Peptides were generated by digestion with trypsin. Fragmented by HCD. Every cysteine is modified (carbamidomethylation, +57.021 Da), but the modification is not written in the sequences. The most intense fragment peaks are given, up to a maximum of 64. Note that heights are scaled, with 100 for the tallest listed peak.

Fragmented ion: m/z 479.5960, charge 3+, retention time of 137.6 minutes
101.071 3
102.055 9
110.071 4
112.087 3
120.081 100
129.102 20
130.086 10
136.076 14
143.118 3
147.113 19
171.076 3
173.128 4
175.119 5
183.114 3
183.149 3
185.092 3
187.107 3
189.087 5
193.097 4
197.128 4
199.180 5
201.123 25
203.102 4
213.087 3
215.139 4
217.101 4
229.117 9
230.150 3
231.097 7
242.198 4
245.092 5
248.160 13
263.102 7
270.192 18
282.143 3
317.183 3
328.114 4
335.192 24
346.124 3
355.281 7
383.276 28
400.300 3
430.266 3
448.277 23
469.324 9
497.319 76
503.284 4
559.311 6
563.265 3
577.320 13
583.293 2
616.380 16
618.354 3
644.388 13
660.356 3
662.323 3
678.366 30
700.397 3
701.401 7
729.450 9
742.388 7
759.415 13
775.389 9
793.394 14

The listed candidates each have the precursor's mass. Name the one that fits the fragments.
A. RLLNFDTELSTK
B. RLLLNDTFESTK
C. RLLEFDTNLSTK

The answer is RLLNFDTELSTK, option A. b and y ions with a match: 12 for A, 5 for B and 6 for C.

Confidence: near certain, 99%
Peaks accounted for: 147.113 [y1], 248.160 [y2], 335.192 [y3], 448.277 [y4], 577.320 [y5], 678.366 [y6], 793.394 [y7], 270.192 [b2], 383.276 [b3], 497.319 [b4], 644.388 [b5], 759.415 [b6], 129.102 [y1-H2O], 130.086 [y1-NH3], 230.150 [y2-H2O], 317.183 [y3-H2O], 430.266 [y4-H2O], 559.311 [y5-H2O], 660.356 [y6-H2O], 775.389 [y7-H2O], 742.388 [b6-NH3], 242.198 [a2], 355.281 [a3], 469.324 [a4], 171.076 [int ST-H2O], 173.128 [int LS-CO], 183.114 [int LS-H2O], 189.087 [int ST], 201.123 [int LS], 203.102 [int TE-CO], 213.087 [int TE-H2O], 231.097 [int TE], 263.102 [int FD], 328.114 [int DTE-H2O], 346.124 [int DTE], 102.055 [imm E], 112.087 [imm R-NH3], 120.081 [imm F]